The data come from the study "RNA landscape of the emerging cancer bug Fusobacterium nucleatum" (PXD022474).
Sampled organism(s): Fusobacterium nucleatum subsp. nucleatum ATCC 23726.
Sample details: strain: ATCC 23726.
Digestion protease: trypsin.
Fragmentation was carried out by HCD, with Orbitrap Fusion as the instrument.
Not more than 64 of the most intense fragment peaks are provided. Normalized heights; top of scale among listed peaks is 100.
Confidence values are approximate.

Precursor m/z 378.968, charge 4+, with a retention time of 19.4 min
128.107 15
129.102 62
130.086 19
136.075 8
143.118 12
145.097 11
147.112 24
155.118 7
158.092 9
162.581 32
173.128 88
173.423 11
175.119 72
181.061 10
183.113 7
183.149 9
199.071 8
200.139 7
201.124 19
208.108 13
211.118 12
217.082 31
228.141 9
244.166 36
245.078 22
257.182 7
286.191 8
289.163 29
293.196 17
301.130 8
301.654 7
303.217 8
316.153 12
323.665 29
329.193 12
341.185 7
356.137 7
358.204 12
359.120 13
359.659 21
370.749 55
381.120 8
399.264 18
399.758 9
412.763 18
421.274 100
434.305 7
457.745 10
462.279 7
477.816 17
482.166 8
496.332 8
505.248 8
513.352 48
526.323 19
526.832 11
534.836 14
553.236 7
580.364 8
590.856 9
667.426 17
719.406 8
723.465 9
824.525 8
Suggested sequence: TVDENITARPIKR (0.99)
Mods: none
Elemental formula: C64H113N21O21
Intensity explained: 52%
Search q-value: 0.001
Protein: Efflux ABC transporter, permease protein (HMPREF0397_0848, D5RCB3)
Protein's organism: Fusobacterium nucleatum
Measured neutral mass: 1511.843 Da
Stretches of unproven order: T1-V2, A8-R9, P10-I11
Ion assignments:
158.092 y1-NH3
173.128 a2
175.119 y1
183.113 b2-H2O
200.139 y3-NH3++
201.124 b2
217.082 internal DE-CO
245.078 internal DE
257.182 y4++
286.191 y2-NH3
303.217 y2
316.153 b3
329.193 internal TAR
359.120 internal DEN
370.749 y6++
412.763 y7-NH3++
421.274 y7++
477.816 y8++
496.332 y4-NH3
513.352 y4
526.323 y9-NH3++
534.836 y9++
723.465 y6-NH3
824.525 y7-NH3